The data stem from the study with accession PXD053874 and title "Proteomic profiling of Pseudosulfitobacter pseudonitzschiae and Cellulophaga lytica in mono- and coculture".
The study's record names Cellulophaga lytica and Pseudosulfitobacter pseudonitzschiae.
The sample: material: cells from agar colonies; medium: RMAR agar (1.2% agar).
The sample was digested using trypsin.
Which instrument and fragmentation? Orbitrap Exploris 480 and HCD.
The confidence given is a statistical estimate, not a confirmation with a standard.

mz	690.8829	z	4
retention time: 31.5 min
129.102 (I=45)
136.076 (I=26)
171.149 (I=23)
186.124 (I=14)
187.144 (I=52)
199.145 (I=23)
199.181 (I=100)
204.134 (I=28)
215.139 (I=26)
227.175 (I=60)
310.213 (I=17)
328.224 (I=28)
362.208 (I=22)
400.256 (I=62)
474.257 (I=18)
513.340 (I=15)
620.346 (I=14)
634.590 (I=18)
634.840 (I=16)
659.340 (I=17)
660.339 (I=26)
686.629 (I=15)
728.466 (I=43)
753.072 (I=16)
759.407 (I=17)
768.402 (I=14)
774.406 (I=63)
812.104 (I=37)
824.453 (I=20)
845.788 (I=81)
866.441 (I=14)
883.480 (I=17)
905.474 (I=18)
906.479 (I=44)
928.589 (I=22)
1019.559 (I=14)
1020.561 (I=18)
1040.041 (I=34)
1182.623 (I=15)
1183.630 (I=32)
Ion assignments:
* 204.134 = y2
* 400.256 = y4
* 513.340 = y5
* 728.466 = y7
* 928.589 = y9
* 227.175 = b2
* 328.224 = b3
* 129.102 = y1-H2O
* 186.124 = y2-H2O
* 310.213 = b3-H2O
* 199.181 = a2
* 686.629 = precursor-NH3^4
* 136.076 = immonium Y
Ranked matches:
- ILTLGGKPLHTFEDYM[Oxidation]SISKLPVGK (very likely)
Mods: oxidation on M16; Elemental formula: C127H206N30O36S; Theoretical neutral mass: 2759.4932 Da; Error: +3.4 ppm; Share of listed intensity explained: 40%; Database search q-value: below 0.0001; From protein: Ferritin Dps family protein (Celly_2509, F0RI45); Organism: Cellulophaga lytica; Residues the ladder does not order: L4-M16, S17-I18, S19-K20, P22-V23, G24-K25
Likely also present: VVYIFVGQPTEK, charge 2, m/z 690.38; its peaks: b2 199.145, b3 362.208, y4 474.257, y6 659.340, y8 905.474